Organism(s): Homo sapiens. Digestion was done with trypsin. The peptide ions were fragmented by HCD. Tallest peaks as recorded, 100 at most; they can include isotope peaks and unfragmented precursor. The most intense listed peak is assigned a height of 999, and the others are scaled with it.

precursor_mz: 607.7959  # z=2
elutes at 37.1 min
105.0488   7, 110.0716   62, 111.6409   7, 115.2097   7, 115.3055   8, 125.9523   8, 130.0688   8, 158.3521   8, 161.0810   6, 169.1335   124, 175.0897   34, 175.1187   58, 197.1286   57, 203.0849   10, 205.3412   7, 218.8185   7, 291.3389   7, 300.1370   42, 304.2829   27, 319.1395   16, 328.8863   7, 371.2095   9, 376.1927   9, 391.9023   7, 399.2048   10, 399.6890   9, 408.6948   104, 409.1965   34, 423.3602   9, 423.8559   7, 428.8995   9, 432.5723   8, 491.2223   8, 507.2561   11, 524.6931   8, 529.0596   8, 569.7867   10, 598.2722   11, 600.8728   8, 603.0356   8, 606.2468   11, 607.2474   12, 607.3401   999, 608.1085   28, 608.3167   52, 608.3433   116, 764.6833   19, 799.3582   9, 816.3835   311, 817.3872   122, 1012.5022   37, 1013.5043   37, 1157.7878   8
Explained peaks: 175.12 = y1; 376.19 = y3; 491.22 = y4; 816.38 = y7; 408.69 = y7²⁺; 1012.50 = y9; 203.08 = b2; 300.14 = b3; 399.20 = b4; 799.36 = y7-NH3; 399.69 = y7-H2O²⁺; 175.09 = a2; 371.21 = a4; 169.13 = internal PV-CO; 197.13 = internal PV; 409.20 = y7²⁺ 13C; 817.39 = y7 13C; 1013.50 = y9 13C
Candidate: MAPVPLDDSNR
Est. probability: 0.99
Alternative assignments: n/a
Elemental formula: C50H83N15O18S
Intensity explained: 40%
Bonds covered: 6 of 10
From protein: Bcl-2-associated transcription factor 1 (BCLAF1, Q9NYF8)
Position in protein: 551-561
Observed mass: 1213.577 Da
Order taken from the database: M1-A2, P5-D7, S9-N10